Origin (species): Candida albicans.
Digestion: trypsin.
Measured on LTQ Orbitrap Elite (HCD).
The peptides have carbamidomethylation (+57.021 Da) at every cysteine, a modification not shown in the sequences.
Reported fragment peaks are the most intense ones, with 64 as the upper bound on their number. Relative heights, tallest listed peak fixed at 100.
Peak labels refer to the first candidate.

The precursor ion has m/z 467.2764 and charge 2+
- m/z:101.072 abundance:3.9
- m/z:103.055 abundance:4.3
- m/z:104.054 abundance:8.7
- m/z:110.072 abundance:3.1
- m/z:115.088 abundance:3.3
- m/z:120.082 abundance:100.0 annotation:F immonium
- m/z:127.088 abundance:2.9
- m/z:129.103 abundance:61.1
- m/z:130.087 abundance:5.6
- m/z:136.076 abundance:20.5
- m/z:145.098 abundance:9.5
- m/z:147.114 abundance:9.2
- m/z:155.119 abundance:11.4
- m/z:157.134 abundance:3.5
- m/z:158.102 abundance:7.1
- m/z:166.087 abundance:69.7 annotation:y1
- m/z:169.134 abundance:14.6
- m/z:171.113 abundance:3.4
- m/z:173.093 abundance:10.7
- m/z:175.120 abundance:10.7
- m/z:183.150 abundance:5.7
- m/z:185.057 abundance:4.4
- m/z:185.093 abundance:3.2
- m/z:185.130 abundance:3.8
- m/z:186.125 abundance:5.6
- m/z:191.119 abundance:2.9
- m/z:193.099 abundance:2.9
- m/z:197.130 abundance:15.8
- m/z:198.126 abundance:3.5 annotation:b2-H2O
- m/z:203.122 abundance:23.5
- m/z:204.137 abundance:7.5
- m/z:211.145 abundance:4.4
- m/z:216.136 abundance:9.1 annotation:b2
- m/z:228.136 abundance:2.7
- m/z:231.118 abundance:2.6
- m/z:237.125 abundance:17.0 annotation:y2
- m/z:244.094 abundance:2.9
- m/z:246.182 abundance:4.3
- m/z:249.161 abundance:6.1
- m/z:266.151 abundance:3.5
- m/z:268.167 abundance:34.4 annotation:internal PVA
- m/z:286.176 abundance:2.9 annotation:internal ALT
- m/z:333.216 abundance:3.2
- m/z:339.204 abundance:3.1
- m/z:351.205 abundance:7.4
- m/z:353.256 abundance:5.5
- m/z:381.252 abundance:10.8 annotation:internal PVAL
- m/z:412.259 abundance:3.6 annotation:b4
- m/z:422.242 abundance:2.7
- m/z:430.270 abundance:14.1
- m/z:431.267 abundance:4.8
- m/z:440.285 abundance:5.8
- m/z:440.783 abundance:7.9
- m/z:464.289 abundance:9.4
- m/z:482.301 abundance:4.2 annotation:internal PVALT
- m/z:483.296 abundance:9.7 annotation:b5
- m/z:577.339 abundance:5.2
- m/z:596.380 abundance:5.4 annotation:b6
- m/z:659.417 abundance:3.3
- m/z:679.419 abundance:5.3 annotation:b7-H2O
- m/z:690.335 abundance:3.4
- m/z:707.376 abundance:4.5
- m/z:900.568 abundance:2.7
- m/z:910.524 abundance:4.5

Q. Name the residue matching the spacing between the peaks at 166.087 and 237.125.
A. Spacing 71.038 -> alanine (A), residue mass 71.037.

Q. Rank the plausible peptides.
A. SKPVALTAF - 98%

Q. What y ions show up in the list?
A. y1 and y2.

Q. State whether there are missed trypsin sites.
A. None present.